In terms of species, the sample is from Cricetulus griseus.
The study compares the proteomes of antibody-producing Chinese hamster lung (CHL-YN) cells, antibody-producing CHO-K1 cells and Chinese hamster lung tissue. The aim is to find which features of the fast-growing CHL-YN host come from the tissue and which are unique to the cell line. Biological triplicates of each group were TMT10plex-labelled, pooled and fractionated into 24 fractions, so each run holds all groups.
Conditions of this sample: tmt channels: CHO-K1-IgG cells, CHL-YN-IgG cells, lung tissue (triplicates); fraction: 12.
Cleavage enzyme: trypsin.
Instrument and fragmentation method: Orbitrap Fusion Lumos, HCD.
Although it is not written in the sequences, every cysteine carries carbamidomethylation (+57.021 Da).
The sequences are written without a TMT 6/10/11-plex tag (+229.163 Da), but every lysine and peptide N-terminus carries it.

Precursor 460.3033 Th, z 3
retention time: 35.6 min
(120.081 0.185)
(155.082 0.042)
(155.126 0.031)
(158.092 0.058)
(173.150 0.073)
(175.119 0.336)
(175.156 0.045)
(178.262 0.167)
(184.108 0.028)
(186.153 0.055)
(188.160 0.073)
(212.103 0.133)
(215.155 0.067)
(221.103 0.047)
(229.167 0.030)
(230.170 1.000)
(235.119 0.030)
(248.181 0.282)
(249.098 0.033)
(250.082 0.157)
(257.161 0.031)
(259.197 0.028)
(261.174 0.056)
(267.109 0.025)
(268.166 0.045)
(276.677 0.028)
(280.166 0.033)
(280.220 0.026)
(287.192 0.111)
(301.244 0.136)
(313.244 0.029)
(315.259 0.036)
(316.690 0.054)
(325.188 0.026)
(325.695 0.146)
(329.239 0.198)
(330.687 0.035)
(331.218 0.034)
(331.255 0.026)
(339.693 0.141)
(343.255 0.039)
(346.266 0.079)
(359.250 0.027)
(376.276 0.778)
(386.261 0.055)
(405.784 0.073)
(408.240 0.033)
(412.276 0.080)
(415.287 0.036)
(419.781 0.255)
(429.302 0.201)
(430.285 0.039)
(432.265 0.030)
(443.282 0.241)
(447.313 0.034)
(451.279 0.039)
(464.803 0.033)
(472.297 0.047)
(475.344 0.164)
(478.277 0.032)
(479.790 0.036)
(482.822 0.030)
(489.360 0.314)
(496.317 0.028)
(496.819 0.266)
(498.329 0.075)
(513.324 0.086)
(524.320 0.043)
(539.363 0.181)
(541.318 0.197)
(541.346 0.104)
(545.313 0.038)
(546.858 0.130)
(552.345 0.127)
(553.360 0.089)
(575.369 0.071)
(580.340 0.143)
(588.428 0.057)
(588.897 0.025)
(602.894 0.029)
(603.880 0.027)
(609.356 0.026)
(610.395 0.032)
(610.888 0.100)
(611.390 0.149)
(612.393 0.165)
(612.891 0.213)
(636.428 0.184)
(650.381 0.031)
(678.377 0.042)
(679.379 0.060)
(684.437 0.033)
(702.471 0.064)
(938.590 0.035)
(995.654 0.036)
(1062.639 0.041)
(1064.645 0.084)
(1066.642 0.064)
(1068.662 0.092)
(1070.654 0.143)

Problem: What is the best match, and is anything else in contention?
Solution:
  GPPKPGIVR, very strong

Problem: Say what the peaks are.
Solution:
230.170,intact tag
175.119,y1
496.819,b6(2+)
419.781,b4(2+)
546.858,y8(2+)
287.192,b1
541.346,y5
553.360,b7(2+)
498.329,y7(2+)
158.092,y1-NH3
524.320,y5-NH3
995.654,y7
257.161,y2-NH3
602.894,b8(2+)
259.197,a1

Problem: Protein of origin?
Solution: Transcriptional repressor beta isoform 1 (H671_1g1482, A0A061ILZ3), residues 295 to 303; the same sequence is also encoded elsewhere (other genes: 2).

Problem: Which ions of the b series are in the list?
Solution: b1, b4, b6, b7 and b8.